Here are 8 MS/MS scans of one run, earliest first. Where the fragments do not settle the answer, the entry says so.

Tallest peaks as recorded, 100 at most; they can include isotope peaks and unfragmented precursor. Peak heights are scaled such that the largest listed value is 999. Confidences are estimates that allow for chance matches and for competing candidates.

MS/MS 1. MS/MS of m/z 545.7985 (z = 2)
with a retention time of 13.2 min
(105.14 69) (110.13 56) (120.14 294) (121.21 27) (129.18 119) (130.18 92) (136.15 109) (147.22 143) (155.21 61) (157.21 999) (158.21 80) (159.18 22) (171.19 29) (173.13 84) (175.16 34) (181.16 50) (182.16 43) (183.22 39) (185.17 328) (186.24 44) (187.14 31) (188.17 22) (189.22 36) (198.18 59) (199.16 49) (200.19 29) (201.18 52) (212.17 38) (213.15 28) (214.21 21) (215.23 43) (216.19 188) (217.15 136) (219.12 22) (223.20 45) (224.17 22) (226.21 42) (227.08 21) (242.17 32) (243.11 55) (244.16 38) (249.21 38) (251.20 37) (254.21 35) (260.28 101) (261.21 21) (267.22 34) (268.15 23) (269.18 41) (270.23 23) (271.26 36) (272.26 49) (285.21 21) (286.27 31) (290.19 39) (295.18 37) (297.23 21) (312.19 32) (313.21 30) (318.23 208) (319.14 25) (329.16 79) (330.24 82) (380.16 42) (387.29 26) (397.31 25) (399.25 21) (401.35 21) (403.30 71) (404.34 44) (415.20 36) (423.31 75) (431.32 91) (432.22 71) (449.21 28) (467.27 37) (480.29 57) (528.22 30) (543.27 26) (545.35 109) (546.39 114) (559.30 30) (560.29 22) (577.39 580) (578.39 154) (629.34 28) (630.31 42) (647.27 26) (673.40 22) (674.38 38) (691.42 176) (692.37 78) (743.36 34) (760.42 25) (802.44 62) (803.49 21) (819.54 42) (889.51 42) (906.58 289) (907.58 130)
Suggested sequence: ALSQNPGYLK (prob. 99%)
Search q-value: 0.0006; Observed mass: 1089.582 Da
Fragment annotation: y1-H2O = 129.18, immonium Y = 136.15, y1 = 147.22, a2 = 157.21, b2 = 185.17, b3-H2O = 254.21, y2 = 260.28, b3 = 272.26, y3 = 423.31, y4 = 480.29, y5 = 577.39, y5 13C = 578.39, y6-NH3 = 674.38, y6 = 691.42, y6 13C = 692.37, y7-NH3 = 802.44, y7 = 819.54, y8-NH3 = 889.51, y8 = 906.58, y8 13C = 907.58

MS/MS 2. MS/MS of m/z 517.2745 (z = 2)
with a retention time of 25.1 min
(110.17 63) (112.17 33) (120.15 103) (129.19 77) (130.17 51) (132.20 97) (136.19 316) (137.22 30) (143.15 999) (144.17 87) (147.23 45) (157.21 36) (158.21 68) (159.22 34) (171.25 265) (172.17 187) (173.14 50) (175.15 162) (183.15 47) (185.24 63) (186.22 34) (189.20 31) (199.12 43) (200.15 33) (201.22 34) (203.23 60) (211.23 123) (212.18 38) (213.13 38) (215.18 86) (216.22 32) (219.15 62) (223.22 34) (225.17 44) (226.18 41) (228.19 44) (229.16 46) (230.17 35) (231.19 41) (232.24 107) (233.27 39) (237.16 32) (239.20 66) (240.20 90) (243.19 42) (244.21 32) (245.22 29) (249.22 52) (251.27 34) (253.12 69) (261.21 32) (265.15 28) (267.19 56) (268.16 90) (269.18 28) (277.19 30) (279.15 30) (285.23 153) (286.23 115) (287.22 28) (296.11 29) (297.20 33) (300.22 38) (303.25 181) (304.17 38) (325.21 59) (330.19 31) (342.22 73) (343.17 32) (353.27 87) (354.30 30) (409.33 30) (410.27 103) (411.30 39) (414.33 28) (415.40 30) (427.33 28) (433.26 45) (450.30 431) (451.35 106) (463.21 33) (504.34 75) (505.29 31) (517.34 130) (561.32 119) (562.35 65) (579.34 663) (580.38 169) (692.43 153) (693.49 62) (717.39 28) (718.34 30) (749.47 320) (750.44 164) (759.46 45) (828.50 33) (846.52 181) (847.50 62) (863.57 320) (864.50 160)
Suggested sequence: GLNGLEFAGR (prob. 99%)
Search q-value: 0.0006; Observed mass: 1032.534 Da
Fragment annotation: immonium F = 120.15, a2 = 143.15, y1-H2O = 157.21, b2 = 171.25, y1 = 175.15, y2-NH3 = 215.18, y2 = 232.24, b3-H2O = 267.19, b3-NH3 = 268.16, b3 = 285.23, y3 = 303.25, b4-NH3 = 325.21, b4 = 342.22, y4-NH3 = 433.26, y4 = 450.30, y4 13C = 451.35, y5-H2O = 561.32, y5 = 579.34, y5 13C = 580.38, y6 = 692.43, y6 13C = 693.49, y7 = 749.47, y7 13C = 750.44, y8-NH3 = 846.52, y8-NH3 13C = 847.50, y8 = 863.57, y8 13C = 864.50

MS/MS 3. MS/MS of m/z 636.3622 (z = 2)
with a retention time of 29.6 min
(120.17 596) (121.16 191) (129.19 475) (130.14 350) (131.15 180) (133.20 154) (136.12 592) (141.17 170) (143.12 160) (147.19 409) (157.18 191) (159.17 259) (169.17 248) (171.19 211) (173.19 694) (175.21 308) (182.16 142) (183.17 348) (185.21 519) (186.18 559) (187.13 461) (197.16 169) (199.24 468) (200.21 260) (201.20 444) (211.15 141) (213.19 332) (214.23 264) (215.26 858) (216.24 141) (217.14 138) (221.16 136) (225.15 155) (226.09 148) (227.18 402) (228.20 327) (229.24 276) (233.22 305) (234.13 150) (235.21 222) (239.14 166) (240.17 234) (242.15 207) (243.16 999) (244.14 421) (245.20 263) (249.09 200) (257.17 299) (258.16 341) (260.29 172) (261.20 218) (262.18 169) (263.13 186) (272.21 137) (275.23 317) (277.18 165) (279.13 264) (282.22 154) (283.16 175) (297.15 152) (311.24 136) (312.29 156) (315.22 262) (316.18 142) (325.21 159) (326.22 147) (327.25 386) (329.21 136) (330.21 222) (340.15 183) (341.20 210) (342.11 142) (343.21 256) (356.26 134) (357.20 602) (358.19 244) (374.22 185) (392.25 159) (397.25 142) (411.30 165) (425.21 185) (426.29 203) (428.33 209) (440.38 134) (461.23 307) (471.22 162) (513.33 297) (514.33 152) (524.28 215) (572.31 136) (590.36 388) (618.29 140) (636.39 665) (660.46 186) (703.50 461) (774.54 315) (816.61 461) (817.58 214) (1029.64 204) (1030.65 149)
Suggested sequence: LENVLIESVQK (prob. 99%)
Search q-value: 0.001; Observed mass: 1270.710 Da
Fragment annotation: y1-H2O = 129.19, y1 = 147.19, a2 = 215.26, b2-H2O = 225.15, b2 = 243.16, y2-H2O = 257.17, y2 = 275.23, a3 = 329.21, b3-NH3 = 340.15, y3-H2O = 356.26, b3 = 357.20, y3 = 374.22, a4 = 428.33, y4 = 461.23, y5 = 590.36, y6 = 703.50, y7 = 816.61, y7 13C = 817.58, y9 = 1029.64, y9 13C = 1030.65

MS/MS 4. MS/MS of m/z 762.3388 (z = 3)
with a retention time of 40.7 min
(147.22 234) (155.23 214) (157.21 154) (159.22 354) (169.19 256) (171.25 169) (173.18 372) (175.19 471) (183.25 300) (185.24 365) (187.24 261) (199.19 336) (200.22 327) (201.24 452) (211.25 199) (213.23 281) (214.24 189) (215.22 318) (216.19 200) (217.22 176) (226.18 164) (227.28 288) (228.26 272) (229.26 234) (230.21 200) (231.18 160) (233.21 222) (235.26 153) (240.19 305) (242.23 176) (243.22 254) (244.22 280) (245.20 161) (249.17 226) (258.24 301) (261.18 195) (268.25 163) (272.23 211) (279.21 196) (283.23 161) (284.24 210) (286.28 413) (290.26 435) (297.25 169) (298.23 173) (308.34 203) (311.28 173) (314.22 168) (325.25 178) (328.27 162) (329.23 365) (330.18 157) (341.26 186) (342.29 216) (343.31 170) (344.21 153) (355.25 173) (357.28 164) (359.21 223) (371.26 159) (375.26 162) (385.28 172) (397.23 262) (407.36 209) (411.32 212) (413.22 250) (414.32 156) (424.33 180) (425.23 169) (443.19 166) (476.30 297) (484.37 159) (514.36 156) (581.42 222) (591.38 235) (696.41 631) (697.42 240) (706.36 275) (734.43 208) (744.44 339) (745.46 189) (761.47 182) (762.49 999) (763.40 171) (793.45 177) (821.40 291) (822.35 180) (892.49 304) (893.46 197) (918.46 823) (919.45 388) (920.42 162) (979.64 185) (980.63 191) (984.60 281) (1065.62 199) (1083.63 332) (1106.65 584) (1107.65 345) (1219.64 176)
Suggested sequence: DRPPDDPVVDLFPDDDADDR with an M+1 precursor (prob. 99%)
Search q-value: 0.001; Observed mass: 2283.995 Da (M+1 peak)
Fragment annotation: y1-H2O = 157.21, y1 = 175.19, b3++ = 185.24, a2 = 244.22, b2 = 272.23, y2 = 290.26, a3 = 341.26, b7++ = 397.23, y7++ = 411.32, y4 = 476.30, b5 = 581.42, y5 = 591.38, b6 = 696.41, b6 13C = 697.42, y6 = 706.36, b7 = 793.45, y7 = 821.40, y7 13C = 822.35, b8 = 892.49, b8 13C = 893.46, y8 = 918.46, y8 13C = 919.45, y9 = 1065.62, b10 = 1106.65, b10 13C = 1107.65, b11 = 1219.64

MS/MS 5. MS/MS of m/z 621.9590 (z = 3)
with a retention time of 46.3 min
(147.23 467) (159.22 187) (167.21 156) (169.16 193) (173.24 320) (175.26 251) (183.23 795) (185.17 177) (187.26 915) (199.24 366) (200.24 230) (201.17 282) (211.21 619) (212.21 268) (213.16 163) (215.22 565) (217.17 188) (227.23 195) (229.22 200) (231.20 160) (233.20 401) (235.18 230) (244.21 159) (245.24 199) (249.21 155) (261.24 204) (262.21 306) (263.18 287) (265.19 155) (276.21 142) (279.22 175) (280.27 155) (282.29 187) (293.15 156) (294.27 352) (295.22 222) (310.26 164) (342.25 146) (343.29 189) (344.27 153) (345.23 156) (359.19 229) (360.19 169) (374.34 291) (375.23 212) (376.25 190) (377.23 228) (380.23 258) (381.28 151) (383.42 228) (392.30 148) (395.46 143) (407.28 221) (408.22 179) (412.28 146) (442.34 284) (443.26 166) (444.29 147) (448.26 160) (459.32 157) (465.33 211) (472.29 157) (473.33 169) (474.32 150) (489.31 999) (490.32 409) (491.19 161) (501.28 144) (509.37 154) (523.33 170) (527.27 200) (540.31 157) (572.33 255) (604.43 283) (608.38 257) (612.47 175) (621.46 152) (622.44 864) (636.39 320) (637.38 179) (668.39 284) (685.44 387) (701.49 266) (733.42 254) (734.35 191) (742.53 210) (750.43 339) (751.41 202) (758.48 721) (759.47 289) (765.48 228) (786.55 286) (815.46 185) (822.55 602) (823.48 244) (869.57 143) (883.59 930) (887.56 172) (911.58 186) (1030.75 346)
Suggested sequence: PLYDFNYEGPNM(ox)LFK (prob. 99%)
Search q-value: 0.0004; Observed mass: 1862.855 Da
Fragment annotation: y1 = 147.23, a2 = 183.23, b2 = 211.21, y2-H2O = 276.21, y2 = 294.27, b3 = 374.34, y3 = 407.28, b4 = 489.31, b4 13C = 490.32, b5 = 636.39, y5 = 668.39, b6-NH3 = 733.42, b6 = 750.43, b6 13C = 751.41, y6 = 765.48, y7 = 822.55, y7 13C = 823.48

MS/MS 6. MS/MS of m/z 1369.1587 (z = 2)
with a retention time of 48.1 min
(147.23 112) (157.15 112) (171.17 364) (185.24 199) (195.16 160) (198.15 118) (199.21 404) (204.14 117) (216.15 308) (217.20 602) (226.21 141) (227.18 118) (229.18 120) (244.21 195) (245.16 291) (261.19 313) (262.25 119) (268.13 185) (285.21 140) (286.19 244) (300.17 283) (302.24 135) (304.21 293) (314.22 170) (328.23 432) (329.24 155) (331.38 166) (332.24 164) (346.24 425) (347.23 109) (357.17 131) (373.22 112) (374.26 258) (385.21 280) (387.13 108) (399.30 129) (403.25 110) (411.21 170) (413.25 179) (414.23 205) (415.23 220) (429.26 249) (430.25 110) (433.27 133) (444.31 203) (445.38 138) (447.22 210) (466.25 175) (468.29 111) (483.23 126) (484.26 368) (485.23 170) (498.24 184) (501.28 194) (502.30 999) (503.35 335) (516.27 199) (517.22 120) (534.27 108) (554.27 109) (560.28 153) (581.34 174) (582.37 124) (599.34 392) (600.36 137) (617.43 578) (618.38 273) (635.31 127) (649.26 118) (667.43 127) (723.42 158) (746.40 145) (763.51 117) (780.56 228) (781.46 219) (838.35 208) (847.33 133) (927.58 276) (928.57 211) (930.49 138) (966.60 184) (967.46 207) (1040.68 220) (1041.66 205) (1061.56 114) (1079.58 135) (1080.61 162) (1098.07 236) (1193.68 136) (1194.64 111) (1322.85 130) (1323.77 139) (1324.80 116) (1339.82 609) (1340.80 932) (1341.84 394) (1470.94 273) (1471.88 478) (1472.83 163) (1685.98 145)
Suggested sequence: QSSESPFTTSTIMPSDIFYDKLNK with an M+1 precursor (prob. 95%); else QSSESPFTTSTIMPSDIFYDKLN(deam)K (prob. 5%)
Either deamidation, or the instrument picked a heavier isotope.
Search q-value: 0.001; Observed mass: 2736.303 Da (M+1 peak)
Fragment annotation (best match): y1 = 147.23, b2-H2O = 198.15, b2-NH3 = 199.21, b2 = 216.15, y2-NH3 = 244.21, y2 = 261.19, b3-H2O = 285.21, b3-NH3 = 286.19, y3 = 374.26, b4-H2O = 414.23, b4-NH3 = 415.23, b5-H2O = 501.28, y4 = 502.30, y4 13C = 503.35, b6-NH3 or y5-H2O = 599.34, y5 = 617.43, y5 13C = 618.38, b7-NH3 = 746.40, b7 or y6-NH3 = 763.51, y6 = 780.56, b8-NH3 = 847.33, y7 = 927.58, y7 13C = 928.57, y8 = 1040.68, y11 = 1339.82

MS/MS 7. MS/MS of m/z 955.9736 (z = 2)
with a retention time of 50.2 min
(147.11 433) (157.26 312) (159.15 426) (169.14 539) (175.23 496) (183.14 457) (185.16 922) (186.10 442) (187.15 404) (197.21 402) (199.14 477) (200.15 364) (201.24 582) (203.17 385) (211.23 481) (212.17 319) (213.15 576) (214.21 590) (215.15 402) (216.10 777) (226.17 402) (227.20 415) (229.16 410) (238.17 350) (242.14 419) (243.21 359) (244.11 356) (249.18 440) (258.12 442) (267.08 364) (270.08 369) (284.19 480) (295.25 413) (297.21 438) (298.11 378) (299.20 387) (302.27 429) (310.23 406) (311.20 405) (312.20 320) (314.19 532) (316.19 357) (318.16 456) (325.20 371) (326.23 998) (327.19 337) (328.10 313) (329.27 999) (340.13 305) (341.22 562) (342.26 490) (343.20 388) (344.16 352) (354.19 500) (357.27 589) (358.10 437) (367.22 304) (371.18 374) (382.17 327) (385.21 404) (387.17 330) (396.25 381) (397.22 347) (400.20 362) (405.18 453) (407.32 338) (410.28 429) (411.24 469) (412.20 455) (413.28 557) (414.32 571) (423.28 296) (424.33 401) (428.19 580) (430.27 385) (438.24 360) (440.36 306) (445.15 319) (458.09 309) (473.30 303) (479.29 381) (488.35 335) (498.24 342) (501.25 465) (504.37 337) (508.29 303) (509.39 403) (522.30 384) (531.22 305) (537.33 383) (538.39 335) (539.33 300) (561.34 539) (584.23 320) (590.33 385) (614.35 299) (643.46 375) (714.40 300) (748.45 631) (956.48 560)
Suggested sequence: VSDSDIQELFSEFGPLK (prob. 60%)
Observed mass: 1909.933 Da
Fragment annotation: y1 = 147.11, a2 = 159.15, b3 = 302.27, y3 = 357.27, y4 = 414.32, y5 = 561.34

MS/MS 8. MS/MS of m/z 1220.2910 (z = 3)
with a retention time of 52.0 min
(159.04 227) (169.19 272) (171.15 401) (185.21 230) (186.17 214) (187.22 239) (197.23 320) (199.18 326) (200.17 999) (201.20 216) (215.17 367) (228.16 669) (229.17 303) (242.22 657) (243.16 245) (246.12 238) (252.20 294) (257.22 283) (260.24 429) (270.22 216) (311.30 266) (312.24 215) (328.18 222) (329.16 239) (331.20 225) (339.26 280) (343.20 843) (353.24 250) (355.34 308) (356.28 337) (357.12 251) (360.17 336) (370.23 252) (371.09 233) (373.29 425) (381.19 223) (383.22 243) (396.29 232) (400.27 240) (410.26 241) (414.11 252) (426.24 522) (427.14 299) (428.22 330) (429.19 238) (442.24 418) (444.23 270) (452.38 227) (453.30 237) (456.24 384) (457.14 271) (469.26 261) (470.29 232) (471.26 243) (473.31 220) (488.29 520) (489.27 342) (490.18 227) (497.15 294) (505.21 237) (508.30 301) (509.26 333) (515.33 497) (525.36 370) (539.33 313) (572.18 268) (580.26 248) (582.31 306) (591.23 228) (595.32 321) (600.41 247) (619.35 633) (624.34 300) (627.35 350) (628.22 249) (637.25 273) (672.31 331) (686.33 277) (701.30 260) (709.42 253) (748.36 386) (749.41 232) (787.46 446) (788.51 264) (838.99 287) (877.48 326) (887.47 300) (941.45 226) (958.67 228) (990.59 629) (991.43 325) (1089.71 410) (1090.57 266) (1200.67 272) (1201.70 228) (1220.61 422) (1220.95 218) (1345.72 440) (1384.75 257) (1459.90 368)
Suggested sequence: VVDNPVYLSDLGAALTGADAQELQQVLEEMDILK with an M+1 precursor (prob. 90%)
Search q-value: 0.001; Observed mass: 3657.851 Da (M+1 peak)
Fragment annotation: a2 = 171.15, y3++ = 187.22, b2 = 199.18, y2-H2O = 242.22, y2 = 260.24, y3-H2O = 355.34, y3 = 373.29, a4 = 400.27, b4-H2O = 410.26, b4 = 428.22, y4 = 488.29, b5-NH3 = 508.30, b5 = 525.36, y5 = 619.35, b6 = 624.34, y6 = 748.36, y6 13C = 749.41, b7 = 787.46, b7 13C = 788.51, y7 = 877.48, y8 = 990.59, y8 13C = 991.43, y9 = 1089.71, y9 13C = 1090.57, y10-NH3 = 1200.67, y10-NH3 13C = 1201.70, y11 = 1345.72

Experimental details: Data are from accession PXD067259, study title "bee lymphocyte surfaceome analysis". The sample was taken from Apis mellifera. The study maps the cell surface proteome (surfaceome) of honey bee hemocytes to catalogue proteins that mediate immune cell interactions. Hemocytes were shaved with trypsin to release surface peptides, which were analysed by shotgun proteomics alongside transcriptomics. Recorded for this sample: material: hemocytes; extract: cell-surface tryptic shaving peptides. The proteins were cleaved with trypsin. The mass spectrometer used was Orbitrap Exploris 240, with HCD as the fragmentation method. Fragment masses are of low resolution, good to about 0.5 m/z.